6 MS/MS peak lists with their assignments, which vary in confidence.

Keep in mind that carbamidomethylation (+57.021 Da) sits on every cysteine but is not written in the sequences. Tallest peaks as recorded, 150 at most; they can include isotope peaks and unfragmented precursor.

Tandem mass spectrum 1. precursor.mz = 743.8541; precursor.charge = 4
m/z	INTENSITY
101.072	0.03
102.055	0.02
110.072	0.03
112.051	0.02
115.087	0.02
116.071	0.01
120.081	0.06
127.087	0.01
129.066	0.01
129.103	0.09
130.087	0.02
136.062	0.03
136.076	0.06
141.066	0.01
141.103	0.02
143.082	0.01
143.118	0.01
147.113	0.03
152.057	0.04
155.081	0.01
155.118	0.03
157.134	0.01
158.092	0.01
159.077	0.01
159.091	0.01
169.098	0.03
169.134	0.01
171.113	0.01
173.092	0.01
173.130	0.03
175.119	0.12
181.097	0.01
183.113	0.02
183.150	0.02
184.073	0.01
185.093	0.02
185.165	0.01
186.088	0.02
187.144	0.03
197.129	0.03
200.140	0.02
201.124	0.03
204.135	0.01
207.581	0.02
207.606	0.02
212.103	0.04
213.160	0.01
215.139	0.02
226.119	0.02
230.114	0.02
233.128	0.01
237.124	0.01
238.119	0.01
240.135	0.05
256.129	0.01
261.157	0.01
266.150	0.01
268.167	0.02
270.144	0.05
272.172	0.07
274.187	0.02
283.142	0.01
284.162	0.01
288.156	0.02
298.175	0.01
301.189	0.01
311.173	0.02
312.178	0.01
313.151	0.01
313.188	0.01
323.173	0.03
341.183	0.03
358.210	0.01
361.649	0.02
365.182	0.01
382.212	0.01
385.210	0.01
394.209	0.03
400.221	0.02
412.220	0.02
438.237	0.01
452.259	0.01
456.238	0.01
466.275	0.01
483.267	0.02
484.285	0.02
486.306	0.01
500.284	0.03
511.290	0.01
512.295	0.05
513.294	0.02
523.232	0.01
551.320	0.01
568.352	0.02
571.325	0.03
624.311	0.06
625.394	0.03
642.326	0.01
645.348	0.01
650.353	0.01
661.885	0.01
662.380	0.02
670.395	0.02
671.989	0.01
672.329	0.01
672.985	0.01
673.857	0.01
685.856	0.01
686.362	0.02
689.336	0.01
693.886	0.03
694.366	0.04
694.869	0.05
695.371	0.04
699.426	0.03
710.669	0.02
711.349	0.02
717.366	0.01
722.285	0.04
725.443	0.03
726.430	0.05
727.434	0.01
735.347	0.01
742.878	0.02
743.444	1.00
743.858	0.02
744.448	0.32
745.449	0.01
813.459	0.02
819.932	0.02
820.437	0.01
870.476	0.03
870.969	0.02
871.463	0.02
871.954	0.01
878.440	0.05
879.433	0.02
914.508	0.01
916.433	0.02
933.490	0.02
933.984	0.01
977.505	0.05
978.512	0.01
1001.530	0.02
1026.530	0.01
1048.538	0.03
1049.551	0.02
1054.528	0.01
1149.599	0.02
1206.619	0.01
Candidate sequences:
1. LTANLT(ph)AGGGAGS(ph)PPRQPYSTSTISLHR at M+2, fairly confident, 85%
Formula: C120H198N38O46P2 | Theoretical neutral mass: 2969.3798 Da | Cleavages seen: 10 of 27 | Precursor neutral mass: 2971.387 Da (M+2 peak)
Fragment annotation: immonium Q at 101.07, immonium H at 110.07, immonium Y at 136.08, y1-NH3 at 158.09, y1 at 175.12, AGG internal at 186.09, a2 at 187.14, b2-H2O at 197.13, b2 at 215.14, b3-H2O at 268.17, y5 2+ at 313.19, b4-H2O at 382.21, b4 at 400.22, y4 at 512.30, y4 13C at 513.29, y12-H2O 2+ at 686.36, y6 at 726.43, y6 13C at 727.43, y7 at 813.46, y15 2+ at 870.48, y8 at 914.51, y17-H3PO4 2+ at 933.49, y17-H3PO4 2+ 13C at 933.98, y9 at 1001.53, y21-H3PO4 2+ at 1054.53

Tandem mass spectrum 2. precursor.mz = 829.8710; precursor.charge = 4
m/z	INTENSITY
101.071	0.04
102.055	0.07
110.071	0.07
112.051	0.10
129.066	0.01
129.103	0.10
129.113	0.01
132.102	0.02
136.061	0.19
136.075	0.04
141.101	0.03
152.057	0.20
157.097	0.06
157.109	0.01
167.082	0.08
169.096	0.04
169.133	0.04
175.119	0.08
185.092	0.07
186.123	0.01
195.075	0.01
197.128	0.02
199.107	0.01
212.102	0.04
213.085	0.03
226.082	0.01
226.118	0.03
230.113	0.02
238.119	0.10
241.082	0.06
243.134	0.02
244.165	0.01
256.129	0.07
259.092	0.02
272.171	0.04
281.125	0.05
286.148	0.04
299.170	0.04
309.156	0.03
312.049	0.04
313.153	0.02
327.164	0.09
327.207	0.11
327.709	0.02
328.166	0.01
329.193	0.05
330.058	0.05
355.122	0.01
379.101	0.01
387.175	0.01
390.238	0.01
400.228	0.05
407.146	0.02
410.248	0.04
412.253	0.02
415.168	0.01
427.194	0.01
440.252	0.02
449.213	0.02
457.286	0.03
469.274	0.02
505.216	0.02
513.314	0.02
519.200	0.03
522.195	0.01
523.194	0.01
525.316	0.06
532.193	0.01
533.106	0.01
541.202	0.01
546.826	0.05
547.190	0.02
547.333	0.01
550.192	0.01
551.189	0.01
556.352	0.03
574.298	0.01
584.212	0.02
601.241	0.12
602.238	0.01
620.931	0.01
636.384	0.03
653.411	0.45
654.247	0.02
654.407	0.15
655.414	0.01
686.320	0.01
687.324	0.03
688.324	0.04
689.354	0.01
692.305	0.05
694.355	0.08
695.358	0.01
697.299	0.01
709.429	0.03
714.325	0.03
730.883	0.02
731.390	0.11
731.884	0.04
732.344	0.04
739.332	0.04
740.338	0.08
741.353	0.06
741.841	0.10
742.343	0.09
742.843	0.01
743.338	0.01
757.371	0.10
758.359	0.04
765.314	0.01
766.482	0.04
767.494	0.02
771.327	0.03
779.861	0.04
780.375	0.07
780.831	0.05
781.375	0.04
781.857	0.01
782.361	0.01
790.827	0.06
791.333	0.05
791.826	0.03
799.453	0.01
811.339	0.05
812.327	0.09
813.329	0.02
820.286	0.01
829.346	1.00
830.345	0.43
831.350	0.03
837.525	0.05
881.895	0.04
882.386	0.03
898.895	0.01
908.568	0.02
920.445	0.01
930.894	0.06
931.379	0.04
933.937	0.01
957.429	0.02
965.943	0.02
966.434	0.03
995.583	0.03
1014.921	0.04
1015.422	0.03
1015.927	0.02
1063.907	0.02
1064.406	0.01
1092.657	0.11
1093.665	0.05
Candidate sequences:
1. NSM(ox)RPAT(ph)ESREGS(ph)VPNS(ph)PAPSAALPVGRPK, doubtful, 25%
2. NSM(ox)RPATES(ph)REGS(ph)VPNS(ph)PAPSAALPVGRPK, doubtful, 20%
3. NSM(ox)RPAT(ph)ES(ph)REGSVPNS(ph)PAPSAALPVGRPK, doubtful, 15%
4. NS(ph)M(ox)RPATESREGS(ph)VPNS(ph)PAPSAALPVGRPK, doubtful, 10%
Precursor neutral mass: 3315.455 Da
Fragment annotation under the best match: immonium E at 102.06, y1-H2O at 129.10, immonium R at 129.11, y5 3+ at 186.12, SAA-H2O internal at 212.10, SAA internal at 230.11, APS-H2O internal at 238.12, y2 at 244.17, APS internal at 256.13, APSA internal at 327.16, y6 2+ at 327.21, y6 2+ 13C at 327.71, APSA internal 13C at 328.17, PNS(ph) internal at 379.10, PVGR internal at 410.25, y4-NH3 at 440.25, y4 at 457.29, b4 at 505.22, y11 2+ at 546.83, PNS(ph)PA internal at 547.19, y11 2+ 13C at 547.33, y5 at 556.35, y6-NH3 at 636.38, y6 at 653.41, y27 4+ at 742.84, y7 at 766.48, b14-H3PO4 2+ at 790.83, b14-H3PO4 2+ 13C at 791.33, y8 at 837.53, y9 at 908.57, y10 at 995.58, b19-H3PO4 2+ at 1063.91, b19-H3PO4 2+ 13C at 1064.41, y11 at 1092.66, y11 13C at 1093.67

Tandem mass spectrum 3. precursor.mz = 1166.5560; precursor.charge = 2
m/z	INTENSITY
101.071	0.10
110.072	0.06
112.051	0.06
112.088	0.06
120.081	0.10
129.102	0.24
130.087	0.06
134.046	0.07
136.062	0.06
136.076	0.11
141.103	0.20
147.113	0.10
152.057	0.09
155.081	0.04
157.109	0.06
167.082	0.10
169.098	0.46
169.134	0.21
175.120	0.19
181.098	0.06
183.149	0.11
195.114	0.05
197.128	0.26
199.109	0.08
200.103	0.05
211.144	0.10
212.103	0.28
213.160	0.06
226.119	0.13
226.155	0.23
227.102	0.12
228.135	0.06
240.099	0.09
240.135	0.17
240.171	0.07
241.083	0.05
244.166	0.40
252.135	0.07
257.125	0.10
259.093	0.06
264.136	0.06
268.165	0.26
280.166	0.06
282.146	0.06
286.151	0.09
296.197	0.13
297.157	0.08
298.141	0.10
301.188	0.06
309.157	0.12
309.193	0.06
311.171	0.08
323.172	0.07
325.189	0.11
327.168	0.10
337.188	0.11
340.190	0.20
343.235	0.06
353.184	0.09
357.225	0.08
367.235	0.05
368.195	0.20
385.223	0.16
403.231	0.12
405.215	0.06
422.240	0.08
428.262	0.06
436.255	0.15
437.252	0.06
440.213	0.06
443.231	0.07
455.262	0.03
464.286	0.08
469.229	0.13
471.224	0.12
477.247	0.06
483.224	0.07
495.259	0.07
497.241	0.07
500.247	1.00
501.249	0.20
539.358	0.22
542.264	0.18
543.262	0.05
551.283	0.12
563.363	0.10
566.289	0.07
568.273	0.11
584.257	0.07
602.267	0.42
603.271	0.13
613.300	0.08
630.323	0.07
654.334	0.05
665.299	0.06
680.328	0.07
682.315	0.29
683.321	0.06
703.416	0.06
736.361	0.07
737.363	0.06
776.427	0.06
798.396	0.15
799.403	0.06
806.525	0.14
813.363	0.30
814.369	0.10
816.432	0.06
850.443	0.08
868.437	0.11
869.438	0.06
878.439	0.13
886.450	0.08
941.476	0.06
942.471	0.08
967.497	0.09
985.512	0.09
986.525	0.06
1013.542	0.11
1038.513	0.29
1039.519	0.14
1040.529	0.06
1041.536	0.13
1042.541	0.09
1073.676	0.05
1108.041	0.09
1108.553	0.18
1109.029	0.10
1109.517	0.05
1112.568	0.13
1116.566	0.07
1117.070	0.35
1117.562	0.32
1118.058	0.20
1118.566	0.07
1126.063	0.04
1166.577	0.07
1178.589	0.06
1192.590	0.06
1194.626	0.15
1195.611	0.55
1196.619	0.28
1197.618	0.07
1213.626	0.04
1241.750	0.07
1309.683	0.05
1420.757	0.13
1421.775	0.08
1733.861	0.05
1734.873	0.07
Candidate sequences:
1. REVN(deam)GGLAS(ph)GVATPKPNPLEED at M+1, tentative, 45%
2. REVNGGLASGVAT(ph)PKPNPLEED at M+2, doubtful, 25%
Precursor neutral mass: 2331.097 Da (M+1 peak)
Fragment annotation under the best match: immonium R-NH3 at 112.09, y1 at 134.05, GGL internal at 228.14, b2 at 286.15, PNP internal at 309.16, NPL internal at 325.19, PLE internal at 340.19, a3 at 357.23, b3-NH3 at 368.20, b3 at 385.22, PNPL internal at 422.24, PKPN internal at 437.25, PLEE internal at 469.23, b4-NH3 at 483.22, b4 at 500.25, b4 13C at 501.25, PNPLE internal at 551.28, y5-H2O at 584.26, y5 at 602.27, y5 13C at 603.27, PNPLEE internal at 680.33, y7 at 813.36, y7 13C at 814.37, b17-H3PO4 2+ at 816.43, y9 at 1038.51, y9 13C at 1039.52, y9 13C2 at 1040.53, y11-H2O at 1192.59, b13-H3PO4 at 1195.61, b13-H3PO4 13C at 1196.62, b13-H3PO4 13C2 at 1197.62, b15-H3PO4 at 1420.76, y18-H3PO4 at 1733.86, y18-H3PO4 13C at 1734.87

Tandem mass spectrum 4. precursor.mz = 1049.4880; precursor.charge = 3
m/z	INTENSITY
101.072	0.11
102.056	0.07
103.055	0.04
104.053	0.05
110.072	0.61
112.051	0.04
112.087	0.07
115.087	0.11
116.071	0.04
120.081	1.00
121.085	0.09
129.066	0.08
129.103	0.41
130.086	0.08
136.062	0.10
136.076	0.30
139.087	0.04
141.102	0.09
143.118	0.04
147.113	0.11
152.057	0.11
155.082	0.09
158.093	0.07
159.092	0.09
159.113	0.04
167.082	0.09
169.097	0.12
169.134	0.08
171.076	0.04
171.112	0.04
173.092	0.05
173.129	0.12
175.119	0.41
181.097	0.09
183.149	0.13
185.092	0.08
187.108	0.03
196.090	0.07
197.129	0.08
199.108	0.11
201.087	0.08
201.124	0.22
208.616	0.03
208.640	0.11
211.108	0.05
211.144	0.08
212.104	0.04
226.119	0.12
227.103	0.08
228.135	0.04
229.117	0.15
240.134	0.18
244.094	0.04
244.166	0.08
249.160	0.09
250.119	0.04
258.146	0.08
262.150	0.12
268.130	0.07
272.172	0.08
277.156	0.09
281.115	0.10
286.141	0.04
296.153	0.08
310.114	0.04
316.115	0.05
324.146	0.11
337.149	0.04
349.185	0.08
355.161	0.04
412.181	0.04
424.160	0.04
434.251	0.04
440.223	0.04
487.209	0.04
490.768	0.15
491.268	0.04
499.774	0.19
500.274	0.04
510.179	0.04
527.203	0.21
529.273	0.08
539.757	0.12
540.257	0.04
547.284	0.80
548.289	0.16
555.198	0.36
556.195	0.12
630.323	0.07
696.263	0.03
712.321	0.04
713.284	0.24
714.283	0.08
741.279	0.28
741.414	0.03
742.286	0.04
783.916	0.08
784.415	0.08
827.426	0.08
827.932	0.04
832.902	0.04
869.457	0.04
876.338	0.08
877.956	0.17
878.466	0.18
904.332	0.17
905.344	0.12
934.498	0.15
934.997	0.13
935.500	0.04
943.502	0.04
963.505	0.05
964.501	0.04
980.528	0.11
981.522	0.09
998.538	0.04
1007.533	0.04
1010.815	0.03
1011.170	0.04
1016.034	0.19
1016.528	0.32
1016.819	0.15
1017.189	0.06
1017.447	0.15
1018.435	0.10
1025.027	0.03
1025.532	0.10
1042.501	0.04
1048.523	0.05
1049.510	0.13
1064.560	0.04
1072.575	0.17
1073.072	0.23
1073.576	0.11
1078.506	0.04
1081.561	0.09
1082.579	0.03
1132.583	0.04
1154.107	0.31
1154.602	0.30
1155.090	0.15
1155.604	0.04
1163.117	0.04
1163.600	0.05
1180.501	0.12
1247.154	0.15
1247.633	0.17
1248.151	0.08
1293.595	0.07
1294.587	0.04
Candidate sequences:
1. MNGDHWYLYITSPTSSLTPPRT(ph)PTSSR at M+1, fairly confident, 95%
Formula: C135H206N37O46PS | Theoretical neutral mass: 3144.4376 Da | Cleavages seen: 10 of 26 | Precursor neutral mass: 3145.442 Da (M+1 peak)
Fragment annotation: immonium M at 104.05, immonium H at 110.07, immonium R-NH3 at 112.09, immonium Y at 136.08, y1-NH3 at 158.09, immonium W at 159.09, SP-H2O internal at 167.08, PT-CO internal at 171.11, SL-CO internal at 173.13, y1 at 175.12, PT-H2O internal at 181.10, SP internal at 185.09, PT internal at 199.11, SL internal at 201.12, YL-CO internal at 249.16, y2 at 262.15, TSP-H2O internal at 268.13, YL internal at 277.16, TSP internal at 286.14, HW-CO internal at 296.15, GDH internal at 310.11, HW internal at 324.15, y3 at 349.19, NGDH internal at 424.16, HWY internal at 487.21, y9-H3PO4 2+ at 490.77, y9-H3PO4 2+ 13C at 491.27, a5 at 527.20, y5-H2O at 529.27, y9 2+ at 539.76, y9 2+ 13C at 540.26, y5 at 547.28, y5 13C at 548.29, b5 at 555.20, y6-H3PO4 at 630.32, a6 at 713.28, a6 13C at 714.28, b6 at 741.28, b6 13C at 742.29, y15-H3PO4 2+ at 783.92, y15-H3PO4 2+ 13C at 784.42, y16-H3PO4 2+ at 827.43, y16-H3PO4 2+ 13C at 827.93, y15 2+ at 832.90, y17-H3PO4 2+ at 877.96, b7 at 904.33, y18-H3PO4 2+ at 934.50, y18-H3PO4 2+ 13C at 935.00, y18-H3PO4 2+ 13C2 at 935.50, y9-H3PO4 at 980.53, y19-H3PO4 2+ at 1016.03, y19-H3PO4 2+ 13C at 1016.53, y20-H3PO4 2+ at 1072.58, y20-H3PO4 2+ 13C at 1073.07, y20-H3PO4 2+ 13C2 at 1073.58, y9 at 1078.51, y21-H3PO4 2+ at 1154.11, y21-H3PO4 2+ 13C at 1154.60, b9 at 1180.50, y22-H3PO4 2+ at 1247.15

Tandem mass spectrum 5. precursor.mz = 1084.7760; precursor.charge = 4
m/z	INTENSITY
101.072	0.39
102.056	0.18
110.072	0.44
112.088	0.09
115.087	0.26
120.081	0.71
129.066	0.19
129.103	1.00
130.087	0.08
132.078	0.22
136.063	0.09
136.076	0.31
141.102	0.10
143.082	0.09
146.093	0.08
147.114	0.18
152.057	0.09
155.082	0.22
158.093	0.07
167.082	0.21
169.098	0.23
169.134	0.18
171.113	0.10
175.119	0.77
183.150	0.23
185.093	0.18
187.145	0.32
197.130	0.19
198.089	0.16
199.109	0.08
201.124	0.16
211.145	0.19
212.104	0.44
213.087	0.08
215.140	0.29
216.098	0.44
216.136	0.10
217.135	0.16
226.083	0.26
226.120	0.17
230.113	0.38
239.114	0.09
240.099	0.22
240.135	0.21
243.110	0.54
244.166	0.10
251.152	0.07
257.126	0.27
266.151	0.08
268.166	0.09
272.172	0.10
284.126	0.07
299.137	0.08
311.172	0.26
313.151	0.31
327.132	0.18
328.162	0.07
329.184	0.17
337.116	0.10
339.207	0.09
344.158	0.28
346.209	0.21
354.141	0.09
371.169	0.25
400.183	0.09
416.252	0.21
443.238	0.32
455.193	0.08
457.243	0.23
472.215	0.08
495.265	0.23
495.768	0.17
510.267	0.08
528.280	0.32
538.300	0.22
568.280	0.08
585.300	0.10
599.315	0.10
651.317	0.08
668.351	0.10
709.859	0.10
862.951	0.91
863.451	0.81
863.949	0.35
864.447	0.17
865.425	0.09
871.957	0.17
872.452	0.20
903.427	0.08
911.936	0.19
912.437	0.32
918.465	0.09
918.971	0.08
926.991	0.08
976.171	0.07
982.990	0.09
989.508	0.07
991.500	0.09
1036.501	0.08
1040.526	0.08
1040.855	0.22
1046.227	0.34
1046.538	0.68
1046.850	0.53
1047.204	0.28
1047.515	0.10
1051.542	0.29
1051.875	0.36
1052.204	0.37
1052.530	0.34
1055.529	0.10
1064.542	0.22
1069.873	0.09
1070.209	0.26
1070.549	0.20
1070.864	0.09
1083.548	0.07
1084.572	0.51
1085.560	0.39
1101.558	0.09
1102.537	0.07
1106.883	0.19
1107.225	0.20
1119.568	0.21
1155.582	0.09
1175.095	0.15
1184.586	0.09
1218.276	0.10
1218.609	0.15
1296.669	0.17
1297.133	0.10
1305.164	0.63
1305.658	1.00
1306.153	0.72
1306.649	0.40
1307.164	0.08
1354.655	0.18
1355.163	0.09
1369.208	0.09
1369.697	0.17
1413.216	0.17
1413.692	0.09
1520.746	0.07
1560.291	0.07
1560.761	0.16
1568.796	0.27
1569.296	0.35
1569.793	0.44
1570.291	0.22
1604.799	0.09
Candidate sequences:
1. LTNQQTSQQAPNTSKPFQQQQQPPLYHQ(deam)PS(ph)RESLYR at M+1, tentative, 45%
2. LTNQQTSQQAPNTSKPFQQQQ(deam)QPPLYHQPS(ph)RESLYR at M+1, doubtful, 25%
3. LTNQQTSQQAPNTSKPFQQQQQ(deam)PPLYHQPS(ph)RESLYR at M+1, doubtful, 15%
Precursor neutral mass: 4335.075 Da (M+1 peak)
Fragment annotation under the best match: immonium Q at 101.07, immonium E at 102.06, immonium H at 110.07, immonium R-NH3 at 112.09, immonium F at 120.08, immonium Y at 136.08, y1-NH3 at 158.09, y1 at 175.12, a2 at 187.15, b2-H2O at 197.13, b2 at 215.14, b3-H2O at 311.17, PNT internal at 313.15, QQA internal at 328.16, b3 at 329.18, TNQ internal at 344.16, NQQ internal at 371.17, PNTS internal at 400.18, b4 at 457.24, TNQQ internal at 472.22, y8-H3PO4 2+ at 495.27, y8-H3PO4 2+ 13C at 495.77, PNTSK internal at 528.28, y4 at 538.30, b5-NH3 at 568.28, b5 at 585.30, y15 3+ at 651.32, b6-H2O at 668.35, y11-H3PO4 2+ at 709.86, b16 2+ at 862.95, b16 2+ 13C at 863.45, b16 2+ 13C2 at 863.95, b16 2+ 13C3 at 864.45, y21 3+ at 903.43, y14 2+ at 912.44, y8-H3PO4 at 989.51, b18-H2O 2+ at 991.50, b27 3+ at 1040.53, b27 3+ 13C at 1040.86, y25 3+ at 1046.85, b19-H2O 2+ at 1055.53, b19 2+ at 1064.54, b20-H2O 2+ at 1119.57, y20-H2O 2+ at 1297.13, b23 2+ at 1305.16, b23 2+ 13C at 1305.66, b23 2+ 13C2 at 1306.15, b23 2+ 13C3 at 1306.65, y21 2+ at 1354.66, y21 2+ 13C at 1355.16, y22-H3PO4 2+ at 1369.70, y23-H3PO4 2+ at 1413.22, y25-H3PO4 2+ at 1520.75, b27 2+ at 1560.29, y25-H2O 2+ at 1560.76, y27-H3PO4 2+ at 1604.80

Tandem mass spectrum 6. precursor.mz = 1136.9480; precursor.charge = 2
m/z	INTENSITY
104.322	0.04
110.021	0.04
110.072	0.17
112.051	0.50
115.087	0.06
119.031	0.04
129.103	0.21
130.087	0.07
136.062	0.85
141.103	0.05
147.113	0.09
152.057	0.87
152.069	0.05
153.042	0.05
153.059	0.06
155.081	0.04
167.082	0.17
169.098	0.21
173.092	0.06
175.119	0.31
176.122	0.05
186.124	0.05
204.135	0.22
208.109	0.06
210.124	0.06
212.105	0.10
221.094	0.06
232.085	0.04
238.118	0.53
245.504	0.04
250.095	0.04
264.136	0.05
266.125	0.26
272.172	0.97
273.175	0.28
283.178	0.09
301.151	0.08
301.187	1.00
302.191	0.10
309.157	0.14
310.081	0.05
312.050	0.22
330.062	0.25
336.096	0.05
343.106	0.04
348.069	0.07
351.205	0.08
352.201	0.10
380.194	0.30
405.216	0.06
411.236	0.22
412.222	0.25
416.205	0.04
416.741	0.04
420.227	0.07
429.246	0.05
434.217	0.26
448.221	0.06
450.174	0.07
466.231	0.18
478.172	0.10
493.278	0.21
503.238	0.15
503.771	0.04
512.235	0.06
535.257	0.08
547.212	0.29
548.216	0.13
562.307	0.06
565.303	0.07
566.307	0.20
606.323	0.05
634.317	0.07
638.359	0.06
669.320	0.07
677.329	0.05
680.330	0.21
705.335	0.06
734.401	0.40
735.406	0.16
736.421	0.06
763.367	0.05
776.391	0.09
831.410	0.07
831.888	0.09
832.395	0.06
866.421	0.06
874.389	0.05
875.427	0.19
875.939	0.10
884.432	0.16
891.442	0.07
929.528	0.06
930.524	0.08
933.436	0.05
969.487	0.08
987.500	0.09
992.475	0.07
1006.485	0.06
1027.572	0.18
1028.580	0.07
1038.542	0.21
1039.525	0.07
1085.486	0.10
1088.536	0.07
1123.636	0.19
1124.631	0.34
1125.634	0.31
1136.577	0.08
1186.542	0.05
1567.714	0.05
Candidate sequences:
1. AAS(ph)PALS(ph)DVDTPSS(ph)PAHQPGK, leaning, 75%
2. AAS(ph)PALSDVDT(ph)PSS(ph)PAHQPGK, doubtful, 10%
3. AAS(ph)PALS(ph)DVDTPS(ph)SPAHQPGK, doubtful, 10%
Precursor neutral mass: 2271.881 Da
Fragment annotation under the best match: immonium H at 110.07, a2 at 115.09, y1-H2O at 129.10, y1-NH3 at 130.09, y1 at 147.11, y2-H2O at 186.12, y2 at 204.14, b3-H3PO4 at 212.11, y3-H2O at 283.18, y3 at 301.19, y3 13C at 302.19, b4-H3PO4 at 309.16, b3 at 310.08, AS(ph)P internal at 336.10, b5-H3PO4 at 380.19, y4-H2O at 411.24, y4-NH3 at 412.22, y4 at 429.25, PAHQ internal at 434.22, a5 at 450.17, b5 at 478.17, b6-H3PO4 at 493.28, y5 at 566.31, y7 at 734.40, y7 13C at 735.41, b9-H3PO4 at 874.39, y18-H3PO4 2+ at 933.44, y10-H3PO4 at 987.50, y10 at 1085.49, y11-H3PO4 at 1088.54, y11 at 1186.54

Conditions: Sample source (organism): Neurospora crassa. The protease here was trypsin. Instrument: Q Exactive.